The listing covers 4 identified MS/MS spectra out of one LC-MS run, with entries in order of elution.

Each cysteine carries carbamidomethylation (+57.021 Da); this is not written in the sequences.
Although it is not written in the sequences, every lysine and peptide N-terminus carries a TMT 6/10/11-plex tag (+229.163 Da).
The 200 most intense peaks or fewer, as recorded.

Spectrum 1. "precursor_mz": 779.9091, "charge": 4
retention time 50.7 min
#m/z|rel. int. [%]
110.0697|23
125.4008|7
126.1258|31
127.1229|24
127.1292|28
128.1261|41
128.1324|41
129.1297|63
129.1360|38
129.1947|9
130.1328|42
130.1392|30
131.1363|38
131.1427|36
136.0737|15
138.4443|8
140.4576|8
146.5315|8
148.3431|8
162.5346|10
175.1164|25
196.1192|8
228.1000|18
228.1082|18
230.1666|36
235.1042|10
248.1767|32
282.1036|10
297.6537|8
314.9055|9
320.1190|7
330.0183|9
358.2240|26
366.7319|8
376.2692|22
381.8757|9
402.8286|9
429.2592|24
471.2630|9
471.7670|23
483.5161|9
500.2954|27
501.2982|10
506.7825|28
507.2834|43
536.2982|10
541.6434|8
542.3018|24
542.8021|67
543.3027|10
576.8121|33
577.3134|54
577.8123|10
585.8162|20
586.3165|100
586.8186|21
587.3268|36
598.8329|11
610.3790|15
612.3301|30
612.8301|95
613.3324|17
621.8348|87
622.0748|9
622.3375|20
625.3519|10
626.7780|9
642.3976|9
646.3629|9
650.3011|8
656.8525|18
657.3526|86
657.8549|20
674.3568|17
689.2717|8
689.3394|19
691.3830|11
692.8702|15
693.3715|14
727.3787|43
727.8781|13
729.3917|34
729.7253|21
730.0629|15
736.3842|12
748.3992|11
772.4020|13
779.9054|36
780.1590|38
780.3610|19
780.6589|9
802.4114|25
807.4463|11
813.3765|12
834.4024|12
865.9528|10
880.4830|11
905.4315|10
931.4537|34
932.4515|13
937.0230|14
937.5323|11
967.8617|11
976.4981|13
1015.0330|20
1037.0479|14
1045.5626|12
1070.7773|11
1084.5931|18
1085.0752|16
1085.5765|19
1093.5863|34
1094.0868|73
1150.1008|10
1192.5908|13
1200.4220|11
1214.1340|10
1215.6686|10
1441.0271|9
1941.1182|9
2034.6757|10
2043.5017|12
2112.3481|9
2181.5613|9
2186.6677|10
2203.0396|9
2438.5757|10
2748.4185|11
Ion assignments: y1 +R (175.1164); y13++ (880.4830); y14++ +L (937.0230); y17++ +PSE (1093.5863); y17+++ (729.3917); y18+++ +E (772.4020); b1 +Q (358.2240); b2 +A (429.2592); b3 +A (500.2954); b5 +SS (674.3568); b6 +Q (802.4114); b7 +E (931.4537); b17++ (1150.1008); y9-NH3 (1215.6686); y12-NH3++ (807.4463); y17-NH3++ (1085.0752); a5 (646.3629); parent++++ (779.9054); intact tag (230.1666); tag reporter (126.1258); tag reporter (127.1229); tag reporter (127.1292); tag reporter (128.1261); tag reporter (128.1324); tag reporter (129.1297); tag reporter (129.1360); tag reporter (130.1328); tag reporter (130.1392); tag reporter (131.1363); tag reporter (131.1427); b3 isotope (501.2982); y17+++ isotope (729.7253); y17+++ 2nd isotope (730.0629); parent++++ isotope (780.1590); b7 isotope (932.4515); y14++ isotope (937.5323); y17-NH3++ isotope (1085.5765); y17++ isotope (1094.0868)
Best match: QAASSQEPSELEELRGKNESLTVR [fairly high]

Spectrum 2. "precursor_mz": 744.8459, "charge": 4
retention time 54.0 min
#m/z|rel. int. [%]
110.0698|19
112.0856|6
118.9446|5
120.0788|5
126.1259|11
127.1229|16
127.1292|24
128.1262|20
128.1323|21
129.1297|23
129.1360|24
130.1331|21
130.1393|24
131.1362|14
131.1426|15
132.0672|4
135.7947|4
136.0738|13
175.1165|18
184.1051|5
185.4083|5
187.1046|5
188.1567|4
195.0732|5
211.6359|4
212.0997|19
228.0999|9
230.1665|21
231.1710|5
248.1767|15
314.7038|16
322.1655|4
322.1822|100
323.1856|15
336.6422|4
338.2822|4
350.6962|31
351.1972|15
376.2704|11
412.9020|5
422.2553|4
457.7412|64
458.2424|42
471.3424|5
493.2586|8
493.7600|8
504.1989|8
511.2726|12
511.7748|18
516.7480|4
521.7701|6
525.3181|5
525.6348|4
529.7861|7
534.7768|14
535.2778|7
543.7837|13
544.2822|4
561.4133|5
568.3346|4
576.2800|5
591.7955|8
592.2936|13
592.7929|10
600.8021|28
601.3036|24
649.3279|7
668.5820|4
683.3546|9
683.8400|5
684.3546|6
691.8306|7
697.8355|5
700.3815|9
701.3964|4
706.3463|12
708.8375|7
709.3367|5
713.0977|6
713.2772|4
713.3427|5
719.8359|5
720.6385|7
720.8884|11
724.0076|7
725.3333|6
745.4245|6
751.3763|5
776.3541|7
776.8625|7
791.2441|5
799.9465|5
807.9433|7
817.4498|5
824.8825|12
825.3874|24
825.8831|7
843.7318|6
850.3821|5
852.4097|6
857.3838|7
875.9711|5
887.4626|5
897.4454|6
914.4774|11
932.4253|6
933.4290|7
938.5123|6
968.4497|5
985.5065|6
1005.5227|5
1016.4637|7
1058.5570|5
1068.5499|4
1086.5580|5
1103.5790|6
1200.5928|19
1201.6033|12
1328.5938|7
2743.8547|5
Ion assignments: y1 +R (175.1165); y2 +F (322.1822); b4 (700.3815); b4++ (350.6962); b6 +VD (914.4774); b6++ (457.7412); b7 +A (985.5065); b7++ (493.2586); b8 +T (1086.5580); b8++ (543.7837); b9 +N (1200.5928); b9++ (600.8021); b10++ +P (649.3279); b11++ +N (706.3463); y4-NH3 (576.2800); b3-NH3 (568.3346); b4-NH3 (683.3546); b6-NH3 (897.4454); b8-H2O (1068.5499); b8-H2O++ (534.7768); b9-H2O++ (591.7955); b9-NH3++ (592.2936); b11-NH3++ (697.8355); a8 (1058.5570); int(NP-CO) (184.1051); int(NP) (212.0997); int(PNYE) (504.1989); imm. R-NH3 (112.0856); imm. F (120.0788); imm. Y (136.0738); intact tag (230.1665); tag reporter (126.1259); tag reporter (127.1229); tag reporter (127.1292); tag reporter (128.1262); tag reporter (128.1323); tag reporter (129.1297); tag reporter (129.1360); tag reporter (130.1331); tag reporter (130.1393); tag reporter (131.1362); tag reporter (131.1426); intact tag isotope (231.1710); y2 isotope (323.1856); b4++ isotope (351.1972); b6++ isotope (458.2424); b7++ isotope (493.7600); b8-H2O++ isotope (535.2778); b8++ isotope (544.2822); b9-NH3++ isotope (592.7929); b9++ isotope (601.3036); b4-NH3 isotope (684.3546); b9 isotope (1201.6033)
Best match: RAQDVDATNPNYEIM[+15.9949]CM[+15.9949]IRDFR [fairly high]

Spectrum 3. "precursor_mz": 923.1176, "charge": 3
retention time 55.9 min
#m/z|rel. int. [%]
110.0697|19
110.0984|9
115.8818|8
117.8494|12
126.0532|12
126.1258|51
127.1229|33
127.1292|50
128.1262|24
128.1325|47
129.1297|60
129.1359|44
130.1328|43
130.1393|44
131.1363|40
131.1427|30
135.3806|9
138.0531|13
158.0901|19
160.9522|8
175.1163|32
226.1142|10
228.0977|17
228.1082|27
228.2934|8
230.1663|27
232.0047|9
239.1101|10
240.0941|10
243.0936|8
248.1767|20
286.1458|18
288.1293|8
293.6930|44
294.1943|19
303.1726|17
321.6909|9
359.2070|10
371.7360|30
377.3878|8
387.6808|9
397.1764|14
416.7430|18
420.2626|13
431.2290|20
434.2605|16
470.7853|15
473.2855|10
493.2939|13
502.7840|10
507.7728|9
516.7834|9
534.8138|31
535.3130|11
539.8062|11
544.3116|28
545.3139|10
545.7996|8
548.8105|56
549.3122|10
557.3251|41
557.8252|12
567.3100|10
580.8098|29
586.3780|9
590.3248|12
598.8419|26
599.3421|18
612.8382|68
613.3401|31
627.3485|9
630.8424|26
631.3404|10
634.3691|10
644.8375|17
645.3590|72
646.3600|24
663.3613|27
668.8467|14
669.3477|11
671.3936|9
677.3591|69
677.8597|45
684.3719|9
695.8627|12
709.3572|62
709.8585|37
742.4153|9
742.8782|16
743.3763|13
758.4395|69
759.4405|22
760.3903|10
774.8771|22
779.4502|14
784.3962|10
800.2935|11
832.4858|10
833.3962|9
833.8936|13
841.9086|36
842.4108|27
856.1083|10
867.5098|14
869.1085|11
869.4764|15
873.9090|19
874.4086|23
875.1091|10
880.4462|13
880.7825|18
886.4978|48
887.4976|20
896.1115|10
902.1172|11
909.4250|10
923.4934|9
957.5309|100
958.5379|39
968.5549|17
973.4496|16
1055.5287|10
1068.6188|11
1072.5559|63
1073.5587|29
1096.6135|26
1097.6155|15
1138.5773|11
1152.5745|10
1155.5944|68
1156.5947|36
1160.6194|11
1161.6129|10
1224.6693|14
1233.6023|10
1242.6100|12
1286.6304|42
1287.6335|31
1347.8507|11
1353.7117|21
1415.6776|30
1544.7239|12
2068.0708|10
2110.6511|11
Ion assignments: y1 +R (175.1163); y2 +Q (303.1726); y3 +Q (431.2290); y4 +L (544.3116); y5 +T (645.3590); y6 +L (758.4395); y7 +Q (886.4978); y8 +A (957.5309); y9 +D (1072.5559); b1 +E (359.2070); b7++ (516.7834); b8 +Q (1160.6194); b8++ (580.8098); b9++ +Q (644.8375); b10++ +E (709.3572); b11++ +M (774.8771); y1-NH3 (158.0901); y2-NH3 (286.1458); y5-H2O (627.3485); y7-NH3 (869.4764); y9-NH3 (1055.5287); y10-CH4SO (1155.5944); y11-CH4SO (1286.6304); y12-CH4SO (1415.6776); b6-CH4SO (867.5098); b7-CH4SO (968.5549); b7-H2O++ (507.7728); b8-CH4SO (1096.6135); b9-CH4SO (1224.6693); b10-CH4SO (1353.7117); a3 (586.3780); intact tag (230.1663); tag reporter (126.1258); tag reporter (127.1229); tag reporter (127.1292); tag reporter (128.1262); tag reporter (128.1325); tag reporter (129.1297); tag reporter (129.1359); tag reporter (130.1328); tag reporter (130.1393); tag reporter (131.1363); tag reporter (131.1427); y4 isotope (545.3139); y5 isotope (646.3600); b10++ isotope (709.8585); y6 isotope (759.4405); y7 isotope (887.4976); y8 isotope (958.5379); y9 isotope (1073.5587); b8-CH4SO isotope (1097.6155); y10-CH4SO isotope (1156.5947); b8 isotope (1161.6129); y11-CH4SO isotope (1287.6335)
Best match: ERVM[+15.9949]VATQQEMM[+15.9949]DAQLTLQQR [fairly high]; ERVM[+15.9949]VATQQEM[+15.9949]MDAQLTLQQR [very low]
Localization is not certain.

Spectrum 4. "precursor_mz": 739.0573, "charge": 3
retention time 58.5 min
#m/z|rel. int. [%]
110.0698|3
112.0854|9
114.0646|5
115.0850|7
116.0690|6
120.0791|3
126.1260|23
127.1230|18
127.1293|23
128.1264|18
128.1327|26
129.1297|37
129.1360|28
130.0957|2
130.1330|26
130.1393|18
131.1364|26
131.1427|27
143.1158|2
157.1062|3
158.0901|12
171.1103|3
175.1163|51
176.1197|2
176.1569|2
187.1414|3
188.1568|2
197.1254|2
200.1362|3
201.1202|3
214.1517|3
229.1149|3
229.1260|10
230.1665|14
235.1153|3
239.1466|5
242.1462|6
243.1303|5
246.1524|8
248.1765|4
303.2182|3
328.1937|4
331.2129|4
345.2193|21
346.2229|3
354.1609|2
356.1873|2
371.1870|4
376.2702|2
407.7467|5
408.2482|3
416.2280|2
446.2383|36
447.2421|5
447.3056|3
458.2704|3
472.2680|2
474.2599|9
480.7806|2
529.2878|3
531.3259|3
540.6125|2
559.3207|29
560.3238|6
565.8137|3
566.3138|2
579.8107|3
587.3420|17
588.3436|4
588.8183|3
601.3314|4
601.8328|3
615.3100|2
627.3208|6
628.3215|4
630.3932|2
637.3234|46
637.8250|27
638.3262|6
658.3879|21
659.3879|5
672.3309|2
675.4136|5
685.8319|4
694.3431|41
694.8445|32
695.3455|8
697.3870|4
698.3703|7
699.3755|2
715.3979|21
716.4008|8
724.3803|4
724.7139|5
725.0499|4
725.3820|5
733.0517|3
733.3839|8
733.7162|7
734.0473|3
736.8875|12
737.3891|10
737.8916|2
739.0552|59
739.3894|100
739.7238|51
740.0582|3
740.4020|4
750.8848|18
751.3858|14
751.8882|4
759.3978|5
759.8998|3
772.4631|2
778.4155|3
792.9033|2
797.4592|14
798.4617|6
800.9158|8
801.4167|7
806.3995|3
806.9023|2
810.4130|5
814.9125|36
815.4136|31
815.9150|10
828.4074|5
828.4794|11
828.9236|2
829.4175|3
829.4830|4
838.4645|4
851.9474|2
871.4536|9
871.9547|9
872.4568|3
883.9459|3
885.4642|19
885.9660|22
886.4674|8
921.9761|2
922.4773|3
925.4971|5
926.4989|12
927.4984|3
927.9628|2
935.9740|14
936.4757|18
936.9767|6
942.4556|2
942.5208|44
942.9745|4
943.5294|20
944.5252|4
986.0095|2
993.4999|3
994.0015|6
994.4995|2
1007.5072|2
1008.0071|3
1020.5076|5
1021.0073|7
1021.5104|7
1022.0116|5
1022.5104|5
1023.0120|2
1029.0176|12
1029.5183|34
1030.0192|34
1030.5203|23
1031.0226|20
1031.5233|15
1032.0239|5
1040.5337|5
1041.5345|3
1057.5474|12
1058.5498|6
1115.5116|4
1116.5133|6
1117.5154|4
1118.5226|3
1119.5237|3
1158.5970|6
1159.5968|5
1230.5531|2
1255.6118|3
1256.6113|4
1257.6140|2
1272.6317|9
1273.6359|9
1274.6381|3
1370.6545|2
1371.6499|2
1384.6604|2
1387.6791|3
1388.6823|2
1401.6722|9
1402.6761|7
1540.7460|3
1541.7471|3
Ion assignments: y1 +R (175.1163); y2 +A (246.1524); y3 +V (345.2193); y4 +E (474.2599); y5 +L (587.3420); y6 +Q (715.3979); y7 +I (828.4794); y8 +N (942.5208); y9 +D (1057.5474); y10 +T (1158.5970); y11 +N (1272.6317); y12 +E (1401.6722); y14++ +VR (828.9236); y15++ +I (885.4642); y16++ +D (942.9745); b1 +T (331.2129); b2 +D (446.2383); b3 +I (559.3207); b4 +V (658.3879); b5++ +R (407.7467); b6++ +E (472.2680); b7++ +N (529.2878); b8++ +T (579.8107); b9++ +D (637.3234); b10 +N (1387.6791); b10++ (694.3431); b11++ +I (750.8848); b12++ +Q (814.9125); b13++ +L (871.4536); b14++ +E (935.9740); y1-H2O (157.1062); y1-NH3 (158.0901); y2-NH3 (229.1260); y3-NH3 (328.1937); y6-H2O (697.3870); y6-NH3 (698.3703); y8-NH3 (925.4971); y11-NH3 (1255.6118); y12-NH3 (1384.6604); y13-NH3 (1540.7460); b5-NH3 (797.4592); b6-NH3 (926.4989); b7-NH3 (1040.5337); b9-NH3 (1256.6113); b10-NH3 (1370.6545); b10-NH3++ (685.8319); b12-NH3++ (806.3995); a1 (303.2182); a3 (531.3259); a4 (630.3932); parent-H2O+++ (733.0517); parent-NH3+++ (733.3839); parent+++ (739.0552); int(VA-CO) (143.1158); int(VA) (171.1103); int(DI-CO) (201.1202); int(IQ-CO) (214.1517); int(DI) (229.1149); int(IQ) (242.1462); int(LE) (243.1303); int(NIQ) (356.1873); int(QLE) (371.1870); imm. R-NH3 (112.0854); intact tag (230.1665); tag reporter (126.1260); tag reporter (127.1230); tag reporter (127.1293); tag reporter (128.1264); tag reporter (128.1327); tag reporter (129.1297); tag reporter (129.1360); tag reporter (130.1330); tag reporter (130.1393); tag reporter (131.1364); tag reporter (131.1427); y1 isotope (176.1197); y3 isotope (346.2229); b5++ isotope (408.2482); b2 isotope (447.2421); b3 isotope (560.3238); y5 isotope (588.3436); b9++ isotope (637.8250); b9++ 2nd isotope (638.3262); b4 isotope (659.3879); b10++ isotope (694.8445); b10++ 2nd isotope (695.3455); y6-NH3 isotope (699.3755); y6 isotope (716.4008); parent-NH3+++ isotope (733.7162); parent-NH3+++ 2nd isotope (734.0473); parent+++ isotope (739.3894); parent+++ 2nd isotope (739.7238); parent+++ 3rd isotope (740.0582); b11++ isotope (751.3858); b11++ 2nd isotope (751.8882); b5-NH3 isotope (798.4617); b12-NH3++ isotope (806.9023); b12++ isotope (815.4136); b12++ 2nd isotope (815.9150); y7 isotope (829.4830); b13++ isotope (871.9547); b13++ 2nd isotope (872.4568); y15++ isotope (885.9660); y15++ 2nd isotope (886.4674); b6-NH3 isotope (927.4984); b14++ isotope (936.4757); b14++ 2nd isotope (936.9767); y8 isotope (943.5294); y8 2nd isotope (944.5252); b7-NH3 isotope (1041.5345); y9 isotope (1058.5498); y10 isotope (1159.5968); b9-NH3 isotope (1257.6140); y11 isotope (1273.6359); y11 2nd isotope (1274.6381); b10-NH3 isotope (1371.6499); b10 isotope (1388.6823); y12 isotope (1402.6761); y13-NH3 isotope (1541.7471)
Best match: TDIVRENTDNIQLEVAR [high]

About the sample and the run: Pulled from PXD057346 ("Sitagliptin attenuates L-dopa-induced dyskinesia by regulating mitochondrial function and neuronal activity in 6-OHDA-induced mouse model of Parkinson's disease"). The sample derives from Mus musculus. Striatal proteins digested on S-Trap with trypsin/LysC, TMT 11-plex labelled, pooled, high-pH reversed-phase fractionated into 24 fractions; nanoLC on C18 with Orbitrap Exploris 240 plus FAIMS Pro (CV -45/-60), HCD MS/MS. Recorded for this sample: run type: fraction series; material: striatum; mixed conditions: vehicle + L-dopa and sitagliptin + L-dopa; fraction: fraction 09. Protein cleavage by trypsin. Spectra from Orbitrap Exploris 240, fragmentation method HCD.